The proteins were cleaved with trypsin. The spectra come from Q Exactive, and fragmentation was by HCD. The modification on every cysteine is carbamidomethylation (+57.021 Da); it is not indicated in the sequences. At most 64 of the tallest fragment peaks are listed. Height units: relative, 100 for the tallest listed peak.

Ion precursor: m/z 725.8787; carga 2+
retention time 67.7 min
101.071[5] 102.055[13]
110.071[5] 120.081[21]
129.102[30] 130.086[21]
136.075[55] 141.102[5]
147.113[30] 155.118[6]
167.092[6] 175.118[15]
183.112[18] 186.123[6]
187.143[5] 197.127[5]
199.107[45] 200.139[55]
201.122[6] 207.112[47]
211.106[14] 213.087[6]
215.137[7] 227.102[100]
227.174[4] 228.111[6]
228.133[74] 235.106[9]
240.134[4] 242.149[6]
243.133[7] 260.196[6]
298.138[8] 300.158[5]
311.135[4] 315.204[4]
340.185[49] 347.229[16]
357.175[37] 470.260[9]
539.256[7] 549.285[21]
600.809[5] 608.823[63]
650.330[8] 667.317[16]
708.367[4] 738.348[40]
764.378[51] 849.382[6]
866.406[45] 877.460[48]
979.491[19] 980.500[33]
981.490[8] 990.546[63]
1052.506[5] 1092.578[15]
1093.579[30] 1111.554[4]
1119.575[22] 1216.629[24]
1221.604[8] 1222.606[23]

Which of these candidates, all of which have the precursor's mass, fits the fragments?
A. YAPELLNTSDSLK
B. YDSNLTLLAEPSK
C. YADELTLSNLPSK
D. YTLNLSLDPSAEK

Option A, YAPELLNTSDSLK. b and y ions matched: 12 for A, 1 for B, 4 for C and 1 for D.

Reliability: strong, 90%
Assignments:
* 102.055 = immonium E
* 129.102 = y1-H2O
* 130.086 = y1-NH3
* 136.075 = immonium Y
* 147.113 = y1
* 207.112 = a2
* 235.106 = b2
* 260.196 = y2
* 298.138 = int APE
* 340.185 = int PEL
* 347.229 = y3
* 470.260 = int ELLN
* 549.285 = y5
* 608.823 = y11^2
* 650.330 = y6
* 764.378 = y7
* 877.460 = y8
* 990.546 = y9
* 1119.575 = y10
* 1216.629 = y11